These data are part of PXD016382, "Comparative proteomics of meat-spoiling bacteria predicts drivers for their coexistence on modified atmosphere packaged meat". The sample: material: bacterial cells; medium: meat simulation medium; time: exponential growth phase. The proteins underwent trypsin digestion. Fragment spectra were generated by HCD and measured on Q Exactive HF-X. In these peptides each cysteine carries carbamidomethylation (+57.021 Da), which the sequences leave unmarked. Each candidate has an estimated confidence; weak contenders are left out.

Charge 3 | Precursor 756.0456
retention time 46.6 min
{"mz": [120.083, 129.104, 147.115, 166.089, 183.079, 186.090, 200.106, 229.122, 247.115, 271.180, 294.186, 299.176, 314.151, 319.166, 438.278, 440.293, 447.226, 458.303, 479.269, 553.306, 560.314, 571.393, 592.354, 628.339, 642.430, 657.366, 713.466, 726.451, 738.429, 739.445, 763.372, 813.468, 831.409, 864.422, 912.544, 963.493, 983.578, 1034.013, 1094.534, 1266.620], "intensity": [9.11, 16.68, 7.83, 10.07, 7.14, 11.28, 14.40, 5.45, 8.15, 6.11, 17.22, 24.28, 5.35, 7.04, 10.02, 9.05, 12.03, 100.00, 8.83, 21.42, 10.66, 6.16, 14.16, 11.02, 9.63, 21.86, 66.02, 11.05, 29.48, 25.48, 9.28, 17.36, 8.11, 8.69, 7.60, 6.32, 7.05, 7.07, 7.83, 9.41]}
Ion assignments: y1 +K 147.115 | y2 +F 294.186 | y13++ 831.409 | y16++ +NYK 1034.013 | b2 +AQ 200.106 | b3 +N 314.151 | y1-H2O 129.104 | b2-NH3 183.079 | imm. F 120.083
Candidates, best first:
#1 AQNYKPIKQEDMESYFFK, probability 0.90
Modifications: none
Error: +16.5 ppm
Matched intensity: 15%
Bond coverage: 5 of 17
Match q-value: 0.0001
Residues the ladder does not order: A1-Q2, Y4-K5, P6-F16
Further peaks fit a co-eluting peptide: VM(+15.99)TAMVTPFDAEGK, charge 2, m/z 756.87; its peaks: b2 247.115 | y7 763.372 | y8 864.422 | y9 963.493 | y10 1094.534 | y12 1266.620